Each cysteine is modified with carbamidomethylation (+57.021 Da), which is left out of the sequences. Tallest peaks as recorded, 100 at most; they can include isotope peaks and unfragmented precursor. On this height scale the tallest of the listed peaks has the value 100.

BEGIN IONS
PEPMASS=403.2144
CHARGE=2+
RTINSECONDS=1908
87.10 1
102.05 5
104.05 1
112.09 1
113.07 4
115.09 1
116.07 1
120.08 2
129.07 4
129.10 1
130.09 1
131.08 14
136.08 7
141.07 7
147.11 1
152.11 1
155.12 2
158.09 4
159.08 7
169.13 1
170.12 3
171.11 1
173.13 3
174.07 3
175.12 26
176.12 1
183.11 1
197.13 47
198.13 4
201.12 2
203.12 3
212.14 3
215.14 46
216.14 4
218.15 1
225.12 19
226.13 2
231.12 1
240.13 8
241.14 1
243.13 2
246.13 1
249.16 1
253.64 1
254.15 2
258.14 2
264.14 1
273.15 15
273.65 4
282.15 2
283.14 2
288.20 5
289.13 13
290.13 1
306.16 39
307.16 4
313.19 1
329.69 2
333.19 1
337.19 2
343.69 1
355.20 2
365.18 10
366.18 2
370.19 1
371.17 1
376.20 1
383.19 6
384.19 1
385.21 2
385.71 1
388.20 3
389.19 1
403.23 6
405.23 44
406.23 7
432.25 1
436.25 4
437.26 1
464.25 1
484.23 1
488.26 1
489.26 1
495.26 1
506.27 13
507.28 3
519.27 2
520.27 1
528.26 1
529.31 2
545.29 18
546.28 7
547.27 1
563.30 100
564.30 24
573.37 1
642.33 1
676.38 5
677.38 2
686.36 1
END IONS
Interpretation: ELGTVMR (99%)
Error: -2.6 ppm; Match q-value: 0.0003; Stretches of unproven order: none
Peak labels: {"102.05": "a1", "104.05": "M immonium", "112.09": "R-NH3 immonium", "131.08": "internal GT-CO", "141.07": "internal GT-H2O", "158.09": "y1-NH3", "159.08": "internal GT", "171.11": "internal LG", "173.13": "internal TV-CO", "175.12": "y1", "176.12": "y1+i", "183.11": "internal TV-H2O", "201.12": "internal TV", "203.12": "internal VM-CO", "215.14": "a2", "216.14": "a2+i", "225.12": "b2-H2O", "226.13": "b2-H2O+i", "231.12": "internal VM", "240.13": "internal GTV-H2O", "241.14": "internal GTV-H2O+i", "243.13": "b2", "253.64": "y4^2", "258.14": "internal GTV", "273.15": "y5-H2O^2", "273.65": "y5-H2O^2+i", "282.15": "b3-H2O", "289.13": "y2-NH3", "290.13": "y2-NH3+i", "306.16": "y2", "307.16": "y2+i", "329.69": "y6-H2O^2", "383.19": "b4-H2O", "384.19": "b4-H2O+i", "388.20": "y3-NH3", "405.23": "y3", "406.23": "y3+i", "488.26": "y4-H2O", "506.27": "y4", "507.28": "y4+i", "545.29": "y5-H2O", "563.30": "y5", "564.30": "y5+i", "676.38": "y6", "677.38": "y6+i"}

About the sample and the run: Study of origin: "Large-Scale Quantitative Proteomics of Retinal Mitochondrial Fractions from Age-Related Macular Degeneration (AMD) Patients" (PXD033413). In terms of species, the sample is from Homo sapiens. Sample details: material: retinal pigment epithelium, organelle-enriched fraction; clinical group: early AMD (Minnesota Grading System stage 2). Protease for the digest: trypsin. For these measurements the instrument was Orbitrap Fusion Lumos.